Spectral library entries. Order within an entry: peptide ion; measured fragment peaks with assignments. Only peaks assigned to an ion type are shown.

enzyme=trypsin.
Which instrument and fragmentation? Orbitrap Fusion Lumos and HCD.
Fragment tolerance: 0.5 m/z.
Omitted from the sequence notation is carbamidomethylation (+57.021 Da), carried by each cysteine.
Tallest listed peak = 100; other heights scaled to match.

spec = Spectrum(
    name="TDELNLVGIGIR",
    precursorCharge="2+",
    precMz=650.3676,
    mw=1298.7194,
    m_z=np.array([175.1,189.1,199.2,217.1,328.2,345.2,346.1,441.2,458.3,459.2,515.4,516.3,556.2,573.3,614.5,615.4,641.6,669.4,686.5,727.5,728.5,824.5,841.6,842.6,954.7,955.7,1083.7,1084.7]),
    int=np.array([11,10,9,39,17,23,54,9,10,13,88,19,15,10,100,23,9,8,9,46,19,12,95,45,46,15,26,12]),
    assignment=["y1","a2","b2-H2O","b2","y3-NH3 or b3-H2O","y3","b3","b4-H2O","y4","b4","y5","y5 isotope","b5-NH3","b5","y6","y6 isotope","prec-H2O++","b6-NH3","b6","y7","y7 isotope","y8-NH3 or b8-H2O","y8","y8 isotope","y9","y9 isotope","y10","y10 isotope"]
)
Match confidence: 99%

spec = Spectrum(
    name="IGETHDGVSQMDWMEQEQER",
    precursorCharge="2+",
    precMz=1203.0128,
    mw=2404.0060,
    m_z=np.array([175.1,432.3,510.4,520.4,538.4,561.4,653.4,654.4,689.5,690.4,710.4,781.5,791.6,809.5,810.5,818.5,819.5,896.5,949.6,950.5,1003.3,1024.6,1053.9,1135.6,1136.6,1146.5,1155.7,1194.4,1250.6,1251.6,1270.6,1271.7,1381.7,1382.7,1456.7,1509.7,1510.7,1587.7,1596.7,1597.7,1695.8,1696.9,1752.8,1753.8,1867.9,1868.8]),
    int=np.array([14,19,27,9,25,15,52,17,32,12,21,24,9,57,20,25,11,11,27,13,63,14,47,79,46,12,12,74,37,20,31,19,35,23,9,22,21,10,100,79,13,12,66,57,53,51]),
    assignment=["y1","y3","a5","b5-H2O","b5","y4","b6","b6 isotope","y5","y5 isotope","b7","a8","b8-H2O","b8","b8 isotope","y6","y6 isotope","b9","y7","y7 isotope","y16++","b10","y17++","y8","y8 isotope","y19++","b11","prec-H2O++","y9","y9 isotope","b12","b12 isotope","y10","y10 isotope","b13","y11","y11 isotope","b14","y12","y12 isotope","y13","y13 isotope","y14","y14 isotope","y15","y15 isotope"]
)
Match confidence: 99%